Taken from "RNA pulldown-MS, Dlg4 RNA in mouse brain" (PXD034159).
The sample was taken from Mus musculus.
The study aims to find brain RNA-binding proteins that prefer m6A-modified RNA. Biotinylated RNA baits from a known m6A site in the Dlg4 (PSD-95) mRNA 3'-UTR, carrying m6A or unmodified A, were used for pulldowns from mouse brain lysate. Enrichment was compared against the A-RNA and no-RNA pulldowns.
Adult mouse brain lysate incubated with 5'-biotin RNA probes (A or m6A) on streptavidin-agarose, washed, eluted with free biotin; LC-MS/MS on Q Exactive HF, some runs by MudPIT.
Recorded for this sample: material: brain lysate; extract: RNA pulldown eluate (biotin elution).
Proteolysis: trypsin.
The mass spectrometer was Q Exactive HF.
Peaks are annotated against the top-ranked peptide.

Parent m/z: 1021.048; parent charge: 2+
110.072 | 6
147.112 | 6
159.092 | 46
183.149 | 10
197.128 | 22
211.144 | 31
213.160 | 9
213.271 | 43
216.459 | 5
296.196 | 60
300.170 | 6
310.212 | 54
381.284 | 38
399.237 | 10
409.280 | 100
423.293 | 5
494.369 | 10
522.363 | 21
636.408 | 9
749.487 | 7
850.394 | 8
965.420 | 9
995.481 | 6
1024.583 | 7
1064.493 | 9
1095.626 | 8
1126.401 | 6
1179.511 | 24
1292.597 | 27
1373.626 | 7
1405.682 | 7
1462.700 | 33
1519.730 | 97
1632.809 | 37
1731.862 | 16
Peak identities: 147.11 = y(1), 183.15 = a(2), 197.13 = int. PV, 211.14 = b(2), 213.16 = int. VI, 296.20 = int. PVV, 310.21 = b(3), 381.28 = a(4), 409.28 = b(4), 494.37 = a(5), 522.36 = b(5), 636.41 = b(7), 749.49 = b(8), 850.39 = y(7), 965.42 = y(8), 1064.49 = y(9), 1179.51 = y(10), 1292.60 = y(11), 1405.68 = y(12), 1462.70 = y(13), 1519.73 = y(14), 1632.81 = y(15), 1731.86 = y(16)
Best candidate: LPVVIGGLLDVDC(cam)SEDVIK
Match confidence: secure, 99%
Formula: C90H153N21O30S; Theoretical neutral mass: 2040.0813 Da; Share of listed intensity explained: 81%; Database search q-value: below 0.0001; Stretches of unproven order: L1-P2, C13-I18